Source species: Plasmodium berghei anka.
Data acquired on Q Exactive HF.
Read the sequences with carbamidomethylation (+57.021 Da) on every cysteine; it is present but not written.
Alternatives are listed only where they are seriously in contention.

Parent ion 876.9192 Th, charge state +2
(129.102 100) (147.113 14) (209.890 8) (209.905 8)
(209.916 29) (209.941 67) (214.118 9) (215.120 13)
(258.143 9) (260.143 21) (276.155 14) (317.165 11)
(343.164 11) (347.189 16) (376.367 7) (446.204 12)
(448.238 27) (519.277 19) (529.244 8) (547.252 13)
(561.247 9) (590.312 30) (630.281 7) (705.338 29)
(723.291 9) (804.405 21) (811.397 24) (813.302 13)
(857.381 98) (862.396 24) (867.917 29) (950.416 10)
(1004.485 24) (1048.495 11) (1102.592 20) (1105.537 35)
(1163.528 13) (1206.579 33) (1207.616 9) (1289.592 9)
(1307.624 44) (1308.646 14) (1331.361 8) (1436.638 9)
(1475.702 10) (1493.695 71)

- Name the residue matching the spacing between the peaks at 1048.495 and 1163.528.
  Subtraction gives 115.033, which matches the residue mass of asparagine (N) with deamidation (115.027).

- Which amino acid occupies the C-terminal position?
  K (lysine).

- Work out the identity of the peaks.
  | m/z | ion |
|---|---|
| 147.11 | y1 |
| 276.16 | y2 |
| 590.31 | y5 |
| 705.34 | y6 |
| 804.41 | y7 |
| 561.25 | y10 2+ |
| 862.40 | b7 |
| 1048.50 | b9 |
| 1163.53 | b10 |
| 129.10 | y1-H2O |
| 258.14 | y2-H2O |
| 867.92 | p-H2O 2+ |

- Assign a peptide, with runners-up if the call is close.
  {"KFNLEDDSVN[Deamidated]VNTEK": "high, 99%"}

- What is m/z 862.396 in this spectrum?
  Ion b7 is the peak at m/z 862.396: the first 7 residues (KFNLEDD), charge 1+.